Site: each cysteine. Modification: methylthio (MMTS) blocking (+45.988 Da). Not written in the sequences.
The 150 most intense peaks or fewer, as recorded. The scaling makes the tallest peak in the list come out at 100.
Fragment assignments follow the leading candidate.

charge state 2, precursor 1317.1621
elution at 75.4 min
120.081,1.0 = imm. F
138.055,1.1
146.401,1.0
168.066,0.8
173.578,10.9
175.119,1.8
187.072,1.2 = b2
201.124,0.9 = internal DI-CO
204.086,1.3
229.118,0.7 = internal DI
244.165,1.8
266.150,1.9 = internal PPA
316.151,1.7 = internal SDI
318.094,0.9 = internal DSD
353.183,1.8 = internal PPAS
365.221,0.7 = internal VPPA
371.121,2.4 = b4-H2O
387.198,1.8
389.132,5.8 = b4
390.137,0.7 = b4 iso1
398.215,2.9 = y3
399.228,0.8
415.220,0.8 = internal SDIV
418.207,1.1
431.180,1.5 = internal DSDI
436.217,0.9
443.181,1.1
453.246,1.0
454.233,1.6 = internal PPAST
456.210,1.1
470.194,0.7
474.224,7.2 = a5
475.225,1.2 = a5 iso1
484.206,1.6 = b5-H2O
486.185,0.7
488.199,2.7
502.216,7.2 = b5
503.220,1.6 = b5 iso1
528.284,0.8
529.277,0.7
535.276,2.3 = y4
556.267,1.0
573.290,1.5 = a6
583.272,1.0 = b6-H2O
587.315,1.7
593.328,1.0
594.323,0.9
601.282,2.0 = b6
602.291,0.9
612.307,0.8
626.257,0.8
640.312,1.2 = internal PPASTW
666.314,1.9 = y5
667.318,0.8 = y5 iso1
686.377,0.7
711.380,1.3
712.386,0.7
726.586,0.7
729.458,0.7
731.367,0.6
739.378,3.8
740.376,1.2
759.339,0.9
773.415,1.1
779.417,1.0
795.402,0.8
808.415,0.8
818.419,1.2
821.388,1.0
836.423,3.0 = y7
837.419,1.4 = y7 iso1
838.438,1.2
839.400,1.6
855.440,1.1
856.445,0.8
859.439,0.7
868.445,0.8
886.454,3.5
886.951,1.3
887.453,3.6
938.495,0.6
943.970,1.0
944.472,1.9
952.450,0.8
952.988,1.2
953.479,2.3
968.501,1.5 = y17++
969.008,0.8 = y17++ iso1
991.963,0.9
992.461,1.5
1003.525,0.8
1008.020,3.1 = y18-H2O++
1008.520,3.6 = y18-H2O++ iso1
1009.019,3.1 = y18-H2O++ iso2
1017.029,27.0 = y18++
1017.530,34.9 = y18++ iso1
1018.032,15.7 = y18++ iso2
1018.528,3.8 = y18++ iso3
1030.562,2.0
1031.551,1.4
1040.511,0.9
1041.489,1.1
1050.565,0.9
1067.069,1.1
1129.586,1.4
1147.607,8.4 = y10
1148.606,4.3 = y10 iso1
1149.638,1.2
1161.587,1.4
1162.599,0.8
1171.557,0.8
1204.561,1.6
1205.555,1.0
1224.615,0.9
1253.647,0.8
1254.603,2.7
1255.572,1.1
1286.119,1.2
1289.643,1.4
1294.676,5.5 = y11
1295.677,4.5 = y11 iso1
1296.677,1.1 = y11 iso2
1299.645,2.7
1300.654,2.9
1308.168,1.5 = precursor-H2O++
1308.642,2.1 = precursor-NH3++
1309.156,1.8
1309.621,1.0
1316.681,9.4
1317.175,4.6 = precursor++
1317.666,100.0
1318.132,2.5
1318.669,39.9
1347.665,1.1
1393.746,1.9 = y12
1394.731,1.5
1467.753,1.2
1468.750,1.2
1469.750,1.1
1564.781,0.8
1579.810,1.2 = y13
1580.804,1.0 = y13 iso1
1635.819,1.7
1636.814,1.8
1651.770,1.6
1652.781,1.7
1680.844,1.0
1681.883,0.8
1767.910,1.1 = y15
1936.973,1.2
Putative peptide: ADSDIVPPASTWVFPTLGIMHHNK (prob. 99%)
Mods: none | Error: -0.4 ppm | Cleavages seen: 14 of 23 | Protein match: Elongation factor 1-gamma (Eef1g, Q9D8N0) | Position in protein: 102-125 | Taxon: Mus musculus | Precursor neutral mass: 2632.310 Da | Stretches of unproven order: A1-D2, S3-D4, P8-A9, S10-T11, P15-L17, G18-I19, H22-K24

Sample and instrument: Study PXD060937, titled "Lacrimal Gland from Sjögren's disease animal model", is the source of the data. Source organism: Mus musculus. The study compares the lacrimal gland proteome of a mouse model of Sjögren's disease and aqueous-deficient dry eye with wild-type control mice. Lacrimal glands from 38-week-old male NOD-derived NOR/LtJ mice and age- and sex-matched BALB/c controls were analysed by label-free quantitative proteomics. The sample: material: lacrimal gland; strain: BALB/c; health: healthy control; time: 38 weeks of age; extract: urea lysate, S-Trap tryptic digest. Enzyme used for proteolysis: trypsin. Instrument: Orbitrap Fusion ETD, HCD.